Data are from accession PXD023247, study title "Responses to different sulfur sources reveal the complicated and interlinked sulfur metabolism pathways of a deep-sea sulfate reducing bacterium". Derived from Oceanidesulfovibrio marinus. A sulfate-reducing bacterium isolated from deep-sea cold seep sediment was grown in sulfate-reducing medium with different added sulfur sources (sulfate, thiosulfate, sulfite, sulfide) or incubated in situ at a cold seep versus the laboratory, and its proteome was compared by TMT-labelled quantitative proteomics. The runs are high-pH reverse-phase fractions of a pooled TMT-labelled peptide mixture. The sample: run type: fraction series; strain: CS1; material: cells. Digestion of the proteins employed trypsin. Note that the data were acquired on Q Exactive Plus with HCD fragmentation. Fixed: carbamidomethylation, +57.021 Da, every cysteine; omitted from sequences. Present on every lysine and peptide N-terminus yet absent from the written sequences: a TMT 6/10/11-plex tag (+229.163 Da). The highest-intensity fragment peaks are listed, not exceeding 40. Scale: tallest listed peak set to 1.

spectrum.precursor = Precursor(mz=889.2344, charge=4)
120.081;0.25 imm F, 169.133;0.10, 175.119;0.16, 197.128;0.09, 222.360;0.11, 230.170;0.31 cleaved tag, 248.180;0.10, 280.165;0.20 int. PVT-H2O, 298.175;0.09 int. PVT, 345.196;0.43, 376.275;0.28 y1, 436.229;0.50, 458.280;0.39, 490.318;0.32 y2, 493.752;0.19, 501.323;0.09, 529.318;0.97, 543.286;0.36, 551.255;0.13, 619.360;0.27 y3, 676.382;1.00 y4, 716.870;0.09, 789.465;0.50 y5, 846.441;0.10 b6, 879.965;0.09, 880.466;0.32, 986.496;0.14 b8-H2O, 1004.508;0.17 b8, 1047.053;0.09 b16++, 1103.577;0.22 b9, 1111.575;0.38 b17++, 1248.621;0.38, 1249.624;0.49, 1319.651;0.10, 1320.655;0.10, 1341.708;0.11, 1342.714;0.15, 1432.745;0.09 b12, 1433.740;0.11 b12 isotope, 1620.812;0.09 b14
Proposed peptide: TGTLEDGTVIDTSTDKEPVTFVIGENK
Probability: 0.90
Alternatives: none close
Formula: C147[13C]12H260N33[15N]3O54 | Monoisotopic mass: 3552.9019 Da | Precursor mass error: +1.8 ppm | Intensity explained: 46% | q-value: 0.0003 | Protein's organism: Oceanidesulfovibrio marinus